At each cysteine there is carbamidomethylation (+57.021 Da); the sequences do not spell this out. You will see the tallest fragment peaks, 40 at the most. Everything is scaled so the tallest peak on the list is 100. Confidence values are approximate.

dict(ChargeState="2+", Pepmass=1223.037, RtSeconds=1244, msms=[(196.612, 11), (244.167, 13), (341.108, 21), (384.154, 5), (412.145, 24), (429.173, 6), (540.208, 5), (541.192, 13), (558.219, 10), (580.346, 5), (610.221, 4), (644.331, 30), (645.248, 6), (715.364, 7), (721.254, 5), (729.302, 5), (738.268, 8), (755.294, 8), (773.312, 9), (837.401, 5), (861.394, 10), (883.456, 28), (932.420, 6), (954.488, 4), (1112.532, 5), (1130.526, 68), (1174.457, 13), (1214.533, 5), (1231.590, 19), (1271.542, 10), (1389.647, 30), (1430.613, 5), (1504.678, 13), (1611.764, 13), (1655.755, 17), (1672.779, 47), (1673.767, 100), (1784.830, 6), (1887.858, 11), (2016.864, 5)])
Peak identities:
  244.17 y2+
  341.11 b3-NH3+
  412.15 b4-NH3+
  429.17 b4+
  540.21 b5-H2O+
  541.19 b5-NH3+
  558.22 b5+
  645.25 b6+
  755.29 b7-H2O+
  773.31 b7+
  861.39 y8+
  932.42 y9+
  1112.53 y11-H2O+
  1130.53 y11+
  1214.53 precursor-NH3++
  1231.59 y12+
  1389.65 y14+
  1504.68 y15+
  1655.76 y17-NH3+
  1672.78 y17+
  1887.86 y19+
  2016.86 y20+
Top hit: QDNAESQPADGTTPTATNEDGTPK, 0.90
Modifications: none | Bond coverage: 11 of 23 | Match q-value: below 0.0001 | Protein's organism: Sordaria macrospora | Measured neutral mass: 2444.059 Da | Order not fixed by the main ion series: Q1-A4, P8-A9, G11-T12, P14-T15, T17-T22, P23-K24

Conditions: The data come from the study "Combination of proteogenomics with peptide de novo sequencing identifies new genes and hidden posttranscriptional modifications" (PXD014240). Sample organism: Sordaria macrospora. The sample: strain: R19027 (wild type); genotype: wild type; genome: PRJNA391581; material: mycelium; time: 7 days; medium: BMM liquid medium; method: trypsin digestion, pH 8. Proteins were proteolysed with trypsin.